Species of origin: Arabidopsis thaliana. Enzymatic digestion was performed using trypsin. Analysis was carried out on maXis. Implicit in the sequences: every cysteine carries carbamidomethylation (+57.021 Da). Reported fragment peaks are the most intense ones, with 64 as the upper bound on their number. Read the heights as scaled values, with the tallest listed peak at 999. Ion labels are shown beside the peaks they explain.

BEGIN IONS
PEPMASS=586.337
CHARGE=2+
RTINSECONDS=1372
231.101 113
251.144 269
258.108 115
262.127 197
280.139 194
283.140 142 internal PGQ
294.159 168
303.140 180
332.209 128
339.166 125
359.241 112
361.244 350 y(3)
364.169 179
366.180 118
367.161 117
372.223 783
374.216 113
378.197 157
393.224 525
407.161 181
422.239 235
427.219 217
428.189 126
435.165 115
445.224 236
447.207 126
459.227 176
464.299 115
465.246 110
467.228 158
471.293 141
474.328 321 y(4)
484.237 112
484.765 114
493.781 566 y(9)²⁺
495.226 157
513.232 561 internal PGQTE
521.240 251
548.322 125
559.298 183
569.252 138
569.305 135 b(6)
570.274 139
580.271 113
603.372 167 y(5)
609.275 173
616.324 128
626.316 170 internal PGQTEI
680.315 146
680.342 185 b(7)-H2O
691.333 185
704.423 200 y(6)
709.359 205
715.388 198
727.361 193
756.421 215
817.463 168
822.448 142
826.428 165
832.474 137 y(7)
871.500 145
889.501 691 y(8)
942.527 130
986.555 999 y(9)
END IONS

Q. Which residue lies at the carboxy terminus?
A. Lysine, written K.

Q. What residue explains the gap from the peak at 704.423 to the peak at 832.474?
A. The gap equals 128.051 and corresponds to glutamine (Q), which has a residue mass of 128.059.

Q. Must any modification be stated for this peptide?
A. No.

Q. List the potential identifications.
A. GKPGQTEITLK
P(correct): 0.99
Other candidates: -